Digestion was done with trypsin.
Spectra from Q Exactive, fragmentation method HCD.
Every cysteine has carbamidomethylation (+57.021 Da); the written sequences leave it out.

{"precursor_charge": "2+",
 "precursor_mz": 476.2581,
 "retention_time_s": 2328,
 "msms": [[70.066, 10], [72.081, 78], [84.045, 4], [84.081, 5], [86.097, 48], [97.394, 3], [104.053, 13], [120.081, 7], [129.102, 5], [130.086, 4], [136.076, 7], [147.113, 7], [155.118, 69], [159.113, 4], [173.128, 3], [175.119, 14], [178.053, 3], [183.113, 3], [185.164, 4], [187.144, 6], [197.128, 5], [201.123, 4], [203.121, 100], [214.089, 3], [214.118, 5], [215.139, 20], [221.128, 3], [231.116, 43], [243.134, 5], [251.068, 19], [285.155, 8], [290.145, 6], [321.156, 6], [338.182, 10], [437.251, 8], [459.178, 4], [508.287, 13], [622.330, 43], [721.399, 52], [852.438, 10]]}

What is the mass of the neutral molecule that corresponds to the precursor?
950.502 Da. Working: subtract the proton mass 1.00728 from the m/z, then multiply by 2.

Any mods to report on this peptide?
No modifications to list.

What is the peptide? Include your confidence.
VMVNAVYR
Confidence: firm
Other contenders: -

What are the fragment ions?
immonium V (72.081), immonium M (104.053), immonium Y (136.076), y1 (175.119), a2 (203.121), internal-VN (214.118), b2 (231.116), internal-VNA (285.155), y2-NH3 (321.156), y2 (338.182), y3 (437.251), y4 (508.287), y5 (622.330), y6 (721.399), y7 (852.438)

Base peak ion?
Ion a2 is the peak at m/z 203.121: the first 2 residues (VM), charge 1+, minus CO.

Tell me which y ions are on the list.
y1, y2, y3, y4, y5, y6 and y7.

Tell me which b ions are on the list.
b2.

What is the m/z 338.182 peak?
That's y2 at m/z 338.182, in other words the last 2 residues (YR), charge 1+.